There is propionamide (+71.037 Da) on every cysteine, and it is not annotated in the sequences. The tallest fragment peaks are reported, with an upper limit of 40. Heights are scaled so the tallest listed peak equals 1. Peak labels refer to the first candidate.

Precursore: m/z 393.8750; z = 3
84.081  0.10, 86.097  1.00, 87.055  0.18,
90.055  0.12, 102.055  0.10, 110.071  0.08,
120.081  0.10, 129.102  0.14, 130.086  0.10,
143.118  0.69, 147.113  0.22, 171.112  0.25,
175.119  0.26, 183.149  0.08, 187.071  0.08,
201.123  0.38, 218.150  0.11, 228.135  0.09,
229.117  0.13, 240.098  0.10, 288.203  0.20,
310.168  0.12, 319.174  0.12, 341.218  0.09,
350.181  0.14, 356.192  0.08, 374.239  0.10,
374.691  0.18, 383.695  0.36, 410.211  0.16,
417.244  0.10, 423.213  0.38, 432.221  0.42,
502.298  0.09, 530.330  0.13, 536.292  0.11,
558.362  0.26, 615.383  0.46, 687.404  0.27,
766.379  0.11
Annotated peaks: 90.055 y_1+ +A, 423.213 b_3+ +REH, 536.292 b_4+ +L, 319.174 b_5++ +T, 766.379 b_6+ +E, 383.695 b_6++, 432.221 b_7++ +P, 187.071 y_2-NH3+, 310.168 b_5-H2O++, 374.691 b_6-H2O++, 86.097 imm. L/I, 87.055 imm. N, 102.055 imm. E, 110.071 imm. H
Rank 1: REHLTEPLNA
Chance of being right: 0.99
Modifications: none
Elemental formula: C50H82N16O17
Calculated mass: 1178.6044 Da
Share of listed intensity explained: 41%
Backbone bonds with an ion: 6 of 9
Protein: CKLF like MARVEL transmembrane domain containing 6 (CMTM6, F1N680)
Protein's organism: Bos taurus
Observed mass: 1178.603 Da
Residues the ladder does not order: R1-H3, L8-N9

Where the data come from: Origin (species): Bos taurus. Cleavage enzyme: trypsin. The instrument used was Q Exactive HF.